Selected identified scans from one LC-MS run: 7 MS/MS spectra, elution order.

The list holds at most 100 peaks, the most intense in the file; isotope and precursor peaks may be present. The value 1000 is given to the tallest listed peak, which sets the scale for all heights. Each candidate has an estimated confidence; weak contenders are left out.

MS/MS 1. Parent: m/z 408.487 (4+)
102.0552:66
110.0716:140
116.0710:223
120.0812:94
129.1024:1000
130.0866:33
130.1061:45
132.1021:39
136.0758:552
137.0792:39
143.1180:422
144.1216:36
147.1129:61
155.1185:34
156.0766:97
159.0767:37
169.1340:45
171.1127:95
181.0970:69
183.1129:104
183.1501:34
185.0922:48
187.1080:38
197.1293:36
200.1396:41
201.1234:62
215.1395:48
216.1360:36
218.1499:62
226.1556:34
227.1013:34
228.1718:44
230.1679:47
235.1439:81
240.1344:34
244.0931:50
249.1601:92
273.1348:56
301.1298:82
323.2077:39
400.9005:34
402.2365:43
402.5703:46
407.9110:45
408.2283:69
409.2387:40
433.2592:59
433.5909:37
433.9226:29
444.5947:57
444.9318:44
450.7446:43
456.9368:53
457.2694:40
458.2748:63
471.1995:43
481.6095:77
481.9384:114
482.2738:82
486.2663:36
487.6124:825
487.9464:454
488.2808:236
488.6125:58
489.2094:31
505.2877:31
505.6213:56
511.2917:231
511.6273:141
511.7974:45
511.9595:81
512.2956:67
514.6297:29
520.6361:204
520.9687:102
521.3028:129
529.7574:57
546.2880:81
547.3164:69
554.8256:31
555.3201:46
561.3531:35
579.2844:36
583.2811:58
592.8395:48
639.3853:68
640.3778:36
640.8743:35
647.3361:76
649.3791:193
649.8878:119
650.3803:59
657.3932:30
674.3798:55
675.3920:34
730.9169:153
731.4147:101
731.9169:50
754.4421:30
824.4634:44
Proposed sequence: AVYLRKPEKERIE (prob. 0.99)
Calculated mass: 1629.9202 Da | Share of listed intensity explained: 44% | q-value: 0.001
Fragment ions:
487.61: y11+++
136.08: imm. Y
487.95: y11+++ 13C
143.12: a2+
488.28: y11+++ 13C2
520.64: y12+++
649.38: y10++
730.92: y11++
521.30: y12+++ 13C2
520.97: y12+++ 13C
731.41: y11++ 13C
171.11: b2+
546.29: y4+
102.06: imm. E
433.26: y10+++
488.61: y11+++ 13C3
674.38: y5+
731.92: y11++ 13C2
592.84: y9++
450.74: y7++
137.08: imm. Y 13C
433.59: y10+++ 13C
144.12: a2+ 13C
640.38: y10-H2O++
640.87: y10-H2O++ 13C
561.35: int. YLRK
433.92: y10+++ 13C2

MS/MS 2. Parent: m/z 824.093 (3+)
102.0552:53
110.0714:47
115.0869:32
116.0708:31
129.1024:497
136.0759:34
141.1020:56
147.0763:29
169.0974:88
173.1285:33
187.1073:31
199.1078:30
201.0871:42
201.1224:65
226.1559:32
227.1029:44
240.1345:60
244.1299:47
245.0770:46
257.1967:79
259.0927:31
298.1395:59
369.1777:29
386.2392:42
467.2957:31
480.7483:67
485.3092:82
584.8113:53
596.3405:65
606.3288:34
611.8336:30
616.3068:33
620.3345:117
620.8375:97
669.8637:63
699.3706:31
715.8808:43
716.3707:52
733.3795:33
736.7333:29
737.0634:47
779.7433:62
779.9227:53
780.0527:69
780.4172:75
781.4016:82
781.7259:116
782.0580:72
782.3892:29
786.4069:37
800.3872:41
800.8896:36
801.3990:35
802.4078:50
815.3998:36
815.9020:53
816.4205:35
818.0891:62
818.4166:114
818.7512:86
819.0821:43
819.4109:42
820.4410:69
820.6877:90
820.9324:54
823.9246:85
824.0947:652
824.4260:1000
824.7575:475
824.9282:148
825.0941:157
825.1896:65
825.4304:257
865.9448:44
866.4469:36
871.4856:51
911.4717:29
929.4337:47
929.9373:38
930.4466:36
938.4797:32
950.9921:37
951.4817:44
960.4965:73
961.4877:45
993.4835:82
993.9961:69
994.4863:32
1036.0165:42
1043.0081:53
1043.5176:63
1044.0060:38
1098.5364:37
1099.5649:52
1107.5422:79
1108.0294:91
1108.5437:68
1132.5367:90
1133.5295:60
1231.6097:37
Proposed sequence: KKEVKEEPAEAVGDWRKNIED (prob. 0.99)
Calculated mass: 2469.2500 Da | Share of listed intensity explained: 62% | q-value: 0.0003
Fragment ions:
824.43: precursor+++ 13C
824.09: precursor+++
129.10: b2++
824.76: precursor+++ 13C2
825.09: precursor+++ 13C3
620.33: b11++
818.42: precursor-NH3+++
620.84: b11++ 13C
1132.54: y9+
169.10: int. PA
818.75: precursor-NH3+++ 13C
993.48: y17++
485.31: b4+
257.20: b2+
1107.54: y19++
960.50: y7+
480.75: y7++
669.86: b12++
1043.52: y18++ 13C
818.09: precursor-H2O+++
298.14: int. EPA
141.10: int. PA-CO
1043.01: y18++
102.06: imm. E
584.81: b10++
871.49: b7+
929.43: y16++
245.08: y2-H2O+
227.10: int. EP
819.08: precursor-NH3+++ 13C2
386.24: b3+
819.41: precursor-NH3+++ 13C3
201.09: int. AE
800.39: y14++
929.94: y16++ 13C
1098.54: y19-H2O++
1231.61: y10+
800.89: y14++ 13C
930.45: y16++ 13C2
616.31: y10++
259.09: int. EE
467.30: b4-H2O+
199.11: int. EP-CO
369.18: int. PAEA

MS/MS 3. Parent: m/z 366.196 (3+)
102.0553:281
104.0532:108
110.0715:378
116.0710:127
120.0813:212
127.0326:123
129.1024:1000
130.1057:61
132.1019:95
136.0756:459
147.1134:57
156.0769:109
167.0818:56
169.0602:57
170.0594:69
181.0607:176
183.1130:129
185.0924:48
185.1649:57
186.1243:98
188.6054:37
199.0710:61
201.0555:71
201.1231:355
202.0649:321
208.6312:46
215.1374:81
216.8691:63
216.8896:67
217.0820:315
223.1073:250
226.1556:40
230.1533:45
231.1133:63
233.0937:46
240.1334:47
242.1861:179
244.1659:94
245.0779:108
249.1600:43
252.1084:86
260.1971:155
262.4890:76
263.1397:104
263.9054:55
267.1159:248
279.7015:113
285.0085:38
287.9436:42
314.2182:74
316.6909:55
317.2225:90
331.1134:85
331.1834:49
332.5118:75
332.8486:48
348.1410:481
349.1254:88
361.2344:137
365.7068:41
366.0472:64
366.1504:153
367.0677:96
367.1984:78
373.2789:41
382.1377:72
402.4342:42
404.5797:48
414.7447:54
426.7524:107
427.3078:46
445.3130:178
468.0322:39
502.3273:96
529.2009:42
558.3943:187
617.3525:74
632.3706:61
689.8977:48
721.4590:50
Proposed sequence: DEMYLKGKL (prob. 0.99)
Calculated mass: 1095.5634 Da | Share of listed intensity explained: 27% | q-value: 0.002
Fragment ions:
136.08: imm. Y
217.08: a2+
102.06: imm. E
558.39: y5+
242.19: y2-H2O+
445.31: y4+
260.20: y2+
361.23: y6++
279.70: y5++
245.08: b2+
104.05: imm. M
426.75: y7++
132.10: y1+
317.22: y3+
314.22: int. KGK
721.46: y6+

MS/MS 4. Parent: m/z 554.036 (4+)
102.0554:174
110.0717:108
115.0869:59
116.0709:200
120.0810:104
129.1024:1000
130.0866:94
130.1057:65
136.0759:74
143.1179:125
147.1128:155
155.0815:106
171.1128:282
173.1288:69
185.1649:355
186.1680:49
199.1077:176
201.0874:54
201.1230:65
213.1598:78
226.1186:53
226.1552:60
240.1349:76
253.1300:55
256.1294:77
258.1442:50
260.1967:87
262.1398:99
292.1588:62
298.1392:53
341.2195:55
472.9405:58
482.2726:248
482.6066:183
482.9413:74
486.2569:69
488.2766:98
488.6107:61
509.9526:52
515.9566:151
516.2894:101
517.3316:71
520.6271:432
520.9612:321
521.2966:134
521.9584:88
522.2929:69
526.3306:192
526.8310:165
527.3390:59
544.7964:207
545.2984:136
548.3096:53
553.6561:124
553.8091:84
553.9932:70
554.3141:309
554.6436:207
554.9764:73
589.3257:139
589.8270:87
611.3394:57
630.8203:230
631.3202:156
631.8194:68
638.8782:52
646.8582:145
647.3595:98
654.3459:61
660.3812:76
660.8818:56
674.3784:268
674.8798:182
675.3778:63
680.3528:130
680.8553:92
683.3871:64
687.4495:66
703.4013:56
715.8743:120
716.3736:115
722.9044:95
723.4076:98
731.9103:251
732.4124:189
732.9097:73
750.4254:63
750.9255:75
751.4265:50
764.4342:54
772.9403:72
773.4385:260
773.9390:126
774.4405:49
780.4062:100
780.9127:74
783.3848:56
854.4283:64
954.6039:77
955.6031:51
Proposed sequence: VKEEPAEAVGDWRKNIEDK (prob. 0.99)
Calculated mass: 2212.1124 Da | Share of listed intensity explained: 26% | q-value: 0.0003
Fragment ions:
129.10: y1-H2O+
630.82: y10++
544.80: y8++
102.06: imm. E
631.32: y10++ 13C
147.11: y1+
545.30: y8++ 13C
680.35: y11++
715.87: y12++
716.37: y12++ 13C
262.14: y2+
130.09: y1-NH3+
680.86: y11++ 13C
486.26: b4+
631.82: y10++ 13C2
130.11: y1-H2O+ 13C
854.43: b8+
292.16: b5++
654.35: b6+
783.38: b7+

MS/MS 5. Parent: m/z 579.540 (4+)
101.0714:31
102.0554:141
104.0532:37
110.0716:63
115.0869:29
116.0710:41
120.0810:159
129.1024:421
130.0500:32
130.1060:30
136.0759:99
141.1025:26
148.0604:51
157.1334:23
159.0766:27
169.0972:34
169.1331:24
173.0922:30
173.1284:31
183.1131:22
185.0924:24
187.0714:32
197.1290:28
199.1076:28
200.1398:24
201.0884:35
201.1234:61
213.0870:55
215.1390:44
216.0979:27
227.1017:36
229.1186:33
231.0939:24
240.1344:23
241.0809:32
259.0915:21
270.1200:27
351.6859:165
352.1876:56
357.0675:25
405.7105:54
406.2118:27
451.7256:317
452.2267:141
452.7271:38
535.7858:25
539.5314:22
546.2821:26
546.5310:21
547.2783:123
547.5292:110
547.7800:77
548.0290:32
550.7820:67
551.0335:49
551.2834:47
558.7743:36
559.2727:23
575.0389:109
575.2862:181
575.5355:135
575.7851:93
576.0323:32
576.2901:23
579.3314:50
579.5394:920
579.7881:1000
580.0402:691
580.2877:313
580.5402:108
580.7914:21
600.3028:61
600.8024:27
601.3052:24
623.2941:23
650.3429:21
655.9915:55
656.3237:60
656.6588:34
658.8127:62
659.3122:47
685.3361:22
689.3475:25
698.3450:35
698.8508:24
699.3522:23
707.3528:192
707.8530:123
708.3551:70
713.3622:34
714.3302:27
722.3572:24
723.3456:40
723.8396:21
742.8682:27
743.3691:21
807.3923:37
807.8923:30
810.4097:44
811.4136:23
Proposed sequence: ESRVRELEAEVDAEQRRGAD (prob. 0.99)
Calculated mass: 2314.1262 Da | Share of listed intensity explained: 68% | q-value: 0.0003
Fragment ions:
579.79: precursor++++ 13C
579.54: precursor++++
580.04: precursor++++ 13C2
451.73: y8++
580.29: precursor++++ 13C3
707.35: b12++
575.29: precursor-NH3++++
351.69: y6++
102.06: a1+
452.23: y8++ 13C
575.54: precursor-NH3++++ 13C
547.28: y19++++
707.85: b12++ 13C
547.53: y19++++ 13C
575.04: precursor-H2O++++
575.79: precursor-NH3++++ 13C2
547.78: y19++++ 13C2
708.36: b12++ 13C2
658.81: y12++
600.30: b10++
352.19: y6++ 13C
659.31: y12++ 13C
452.73: y8++ 13C2
807.39: b14++
558.77: y10++
698.35: b12-H2O++
576.03: precursor-NH3++++ 13C3
548.03: y19++++ 13C3
187.07: y2-H2O+
101.07: imm. Q
807.89: b14++ 13C
600.80: b10++ 13C
714.33: y13-H2O++
742.87: b13++
535.79: b9++
698.85: b12-H2O++ 13C
601.31: b10++ 13C2
559.27: y10++ 13C
623.29: y11++
699.35: b12-H2O++ 13C2
685.34: y6-NH3+
743.37: b13++ 13C

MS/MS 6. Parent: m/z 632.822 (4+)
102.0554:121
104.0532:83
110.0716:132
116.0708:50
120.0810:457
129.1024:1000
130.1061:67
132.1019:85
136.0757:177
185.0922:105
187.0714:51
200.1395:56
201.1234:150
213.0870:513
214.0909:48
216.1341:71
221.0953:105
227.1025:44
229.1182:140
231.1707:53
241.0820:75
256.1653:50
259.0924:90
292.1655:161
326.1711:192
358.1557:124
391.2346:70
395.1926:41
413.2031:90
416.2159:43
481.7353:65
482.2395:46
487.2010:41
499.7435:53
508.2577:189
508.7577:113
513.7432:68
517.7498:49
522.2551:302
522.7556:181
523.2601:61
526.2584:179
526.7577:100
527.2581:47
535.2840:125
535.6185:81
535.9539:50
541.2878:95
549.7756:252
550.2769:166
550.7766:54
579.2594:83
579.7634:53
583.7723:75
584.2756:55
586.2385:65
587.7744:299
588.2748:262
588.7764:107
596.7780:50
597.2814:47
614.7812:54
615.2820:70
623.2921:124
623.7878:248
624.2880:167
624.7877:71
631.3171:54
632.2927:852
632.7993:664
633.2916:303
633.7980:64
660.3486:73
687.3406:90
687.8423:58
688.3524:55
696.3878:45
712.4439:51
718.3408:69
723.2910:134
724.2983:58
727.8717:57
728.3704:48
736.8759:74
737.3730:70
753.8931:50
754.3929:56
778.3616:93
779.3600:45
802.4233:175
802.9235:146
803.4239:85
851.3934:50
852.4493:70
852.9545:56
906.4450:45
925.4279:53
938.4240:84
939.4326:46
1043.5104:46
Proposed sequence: YKVEEEFPDLSKHNNHMAKVL (prob. 0.99)
Calculated mass: 2527.2529 Da | Share of listed intensity explained: 21% | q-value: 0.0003
Fragment ions:
120.08: imm. F
326.17: int. PDL
136.08: imm. Y
802.42: y14++
292.17: b2+
802.92: y14++ 13C
110.07: imm. H
535.28: y14+++
102.06: imm. E
778.36: b6+
413.20: int. PDLS
803.42: y14++ 13C2
132.10: y1+
104.05: imm. M
535.62: y14+++ 13C
391.23: b3+
754.39: y13++ 13C
231.17: y2+
925.43: b7+
535.95: y14+++ 13C2
753.89: y13++
696.39: y12++
779.36: b6+ 13C
487.20: int. VEEE

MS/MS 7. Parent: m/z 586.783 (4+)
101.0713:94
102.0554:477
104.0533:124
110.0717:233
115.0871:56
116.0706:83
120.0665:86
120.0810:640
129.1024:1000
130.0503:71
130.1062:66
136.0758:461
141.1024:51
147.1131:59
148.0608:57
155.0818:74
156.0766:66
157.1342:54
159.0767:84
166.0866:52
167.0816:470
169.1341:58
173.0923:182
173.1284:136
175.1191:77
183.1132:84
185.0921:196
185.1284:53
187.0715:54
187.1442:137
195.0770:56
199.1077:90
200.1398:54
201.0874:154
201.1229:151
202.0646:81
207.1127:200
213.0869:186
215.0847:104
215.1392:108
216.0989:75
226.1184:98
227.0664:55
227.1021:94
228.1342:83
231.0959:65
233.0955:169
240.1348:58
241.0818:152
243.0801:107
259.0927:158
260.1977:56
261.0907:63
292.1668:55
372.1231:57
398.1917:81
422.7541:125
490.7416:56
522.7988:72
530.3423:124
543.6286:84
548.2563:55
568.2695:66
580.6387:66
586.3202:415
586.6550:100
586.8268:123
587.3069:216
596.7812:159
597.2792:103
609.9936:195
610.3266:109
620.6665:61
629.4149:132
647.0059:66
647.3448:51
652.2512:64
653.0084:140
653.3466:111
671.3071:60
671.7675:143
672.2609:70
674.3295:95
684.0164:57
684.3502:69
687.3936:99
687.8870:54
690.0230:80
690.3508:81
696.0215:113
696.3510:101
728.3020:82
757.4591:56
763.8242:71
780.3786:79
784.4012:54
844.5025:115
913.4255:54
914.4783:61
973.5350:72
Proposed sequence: LNYKVEEEFPDLSKHNNHM (prob. 0.90)
Calculated mass: 2343.0954 Da | Share of listed intensity explained: 23% | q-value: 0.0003
Fragment ions:
120.08: imm. F
102.06: imm. E
136.08: imm. Y
110.07: imm. H
596.78: y10++
201.09: y3++
104.05: imm. M
597.28: y10++ 13C
228.13: b2+
398.19: y10+++
568.27: b9-NH3++
652.25: y5+
490.74: y8++
548.26: y9++
200.14: a2+
913.43: y15++

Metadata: The sample originates from Siniperca chuatsi. Fish homogenised in 0.01 M HCl, ethanol precipitation of protein, desalting, lyophilisation, Oasis HLB and MCX cleanup; Easy-nLC 1200 C18 90 min gradient, Q Exactive HF-X positive mode, m/z 350-1500, data-dependent top-20 MS/MS. Recorded for this sample: material: fermented fish (Chouguiyu); treatment: spontaneous fermentation; time: 8 days fermentation; extract: peptide extract (0.01 M HCl, ethanol deproteinised). Sample preparation did not include digestion with a protease. Tandem mass spectra were obtained by HCD.